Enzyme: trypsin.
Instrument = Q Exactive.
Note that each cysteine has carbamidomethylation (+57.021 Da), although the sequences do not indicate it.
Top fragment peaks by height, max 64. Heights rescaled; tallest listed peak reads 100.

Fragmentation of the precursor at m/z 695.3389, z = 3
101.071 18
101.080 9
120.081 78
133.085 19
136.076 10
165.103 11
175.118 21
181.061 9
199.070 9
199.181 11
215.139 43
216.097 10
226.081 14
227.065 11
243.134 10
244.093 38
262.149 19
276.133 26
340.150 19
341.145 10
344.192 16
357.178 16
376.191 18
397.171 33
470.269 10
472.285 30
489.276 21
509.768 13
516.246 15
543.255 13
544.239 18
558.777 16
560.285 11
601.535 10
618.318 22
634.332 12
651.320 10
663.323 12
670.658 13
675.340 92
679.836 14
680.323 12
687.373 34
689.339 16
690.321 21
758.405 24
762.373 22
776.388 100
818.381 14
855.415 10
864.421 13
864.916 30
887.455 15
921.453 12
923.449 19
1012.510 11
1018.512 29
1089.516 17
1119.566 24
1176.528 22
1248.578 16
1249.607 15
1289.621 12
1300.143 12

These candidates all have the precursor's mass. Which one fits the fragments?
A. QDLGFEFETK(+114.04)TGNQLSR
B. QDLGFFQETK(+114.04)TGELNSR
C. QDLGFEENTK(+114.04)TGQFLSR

The answer is QDLGFFQETK(+114.04)TGELNSR, option B. Looking at matched b and y ions, we get 7 for A, 15 for B and 7 for C.

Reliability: 99%
What each peak is:
ion	m/z
a1	101.071
imm F	120.081
y1	175.118
internal EL-CO	215.139
a2	216.097
b2-H2O	226.081
b2-NH3	227.065
internal EL	243.134
b2	244.093
y2	262.149
internal FQ	276.133
b3-NH3	340.150
internal TK(+114.04)	344.192
b3	357.178
y3	376.191
b4-NH3	397.171
y4	489.276
y8++	509.768
b5-H2O	543.255
b5-NH3	544.239
y9++	560.285
y5	618.318
y6	675.340
y11-H2O++	679.836
y11-NH3++	680.323
precursor-H2O+++	689.339
b6-H2O	690.321
y12++	762.373
y7	776.388
b7-H2O	818.381
y14-H2O++	855.415
y14++	864.421
y8	1018.512
y9	1119.566